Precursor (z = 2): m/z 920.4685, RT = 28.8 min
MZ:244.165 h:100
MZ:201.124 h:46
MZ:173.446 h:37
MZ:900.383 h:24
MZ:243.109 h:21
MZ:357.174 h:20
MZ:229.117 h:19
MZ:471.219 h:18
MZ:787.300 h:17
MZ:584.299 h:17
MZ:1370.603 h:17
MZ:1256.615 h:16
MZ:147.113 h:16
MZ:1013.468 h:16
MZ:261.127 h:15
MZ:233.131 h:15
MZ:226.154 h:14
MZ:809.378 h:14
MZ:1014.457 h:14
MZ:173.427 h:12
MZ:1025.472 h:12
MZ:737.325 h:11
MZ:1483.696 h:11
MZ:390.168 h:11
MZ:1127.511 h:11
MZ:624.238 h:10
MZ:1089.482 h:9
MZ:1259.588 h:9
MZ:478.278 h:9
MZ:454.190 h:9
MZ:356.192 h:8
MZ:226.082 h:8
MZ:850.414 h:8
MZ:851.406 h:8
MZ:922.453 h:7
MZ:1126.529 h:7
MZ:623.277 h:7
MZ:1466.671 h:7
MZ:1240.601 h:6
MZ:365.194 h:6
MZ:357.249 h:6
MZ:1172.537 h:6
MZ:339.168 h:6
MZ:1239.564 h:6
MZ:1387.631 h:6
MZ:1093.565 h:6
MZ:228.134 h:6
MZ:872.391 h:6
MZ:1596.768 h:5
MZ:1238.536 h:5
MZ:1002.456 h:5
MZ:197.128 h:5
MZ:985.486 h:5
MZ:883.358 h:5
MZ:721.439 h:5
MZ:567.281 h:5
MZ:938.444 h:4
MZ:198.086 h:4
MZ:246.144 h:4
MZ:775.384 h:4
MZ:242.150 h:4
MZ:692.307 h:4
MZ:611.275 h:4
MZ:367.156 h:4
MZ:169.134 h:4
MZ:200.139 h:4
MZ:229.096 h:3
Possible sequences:
1. DIQNLYNEEHNIIPK (0.99)
PTMs: none; Formula: C81H126N22O27; Calculated monoisotopic mass: 1838.9163 Da; Bond coverage: 10 of 14; Taxon: Clostridioides difficile
Ion assignments: 244.165 is y2, 201.124 is a2, 243.109 is int(QN), 357.174 is b3, 229.117 is b2, 471.219 is b4, 584.299 is b5, 1370.603 is b11, 1256.615 is y10, 147.113 is y1, 226.154 is y2-H2O, 1483.696 is b12, 478.278 is int(HNII), 454.190 is b4-NH3, 356.192 is int(IQN), 1466.671 is b12-NH3, 365.194 is int(HNI), 357.249 is y3, 339.168 is b3-H2O, 1093.565 is y9, 228.134 is int(NL), 1596.768 is b13, 1238.536 is b10-H2O, 721.439 is y6, 567.281 is b5-NH3, 242.150 is int(IQ), 200.139 is int(NL-CO)

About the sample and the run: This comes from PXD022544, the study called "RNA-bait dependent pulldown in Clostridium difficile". Derived from Clostridioides difficile 630. Experimental condition: strain: 630; material: cell lysate; extract: RNA-bait pull-down eluate (streptavidin beads). Digestion of the proteins employed trypsin. Instrument used: Orbitrap Fusion. Fragmentation used: HCD.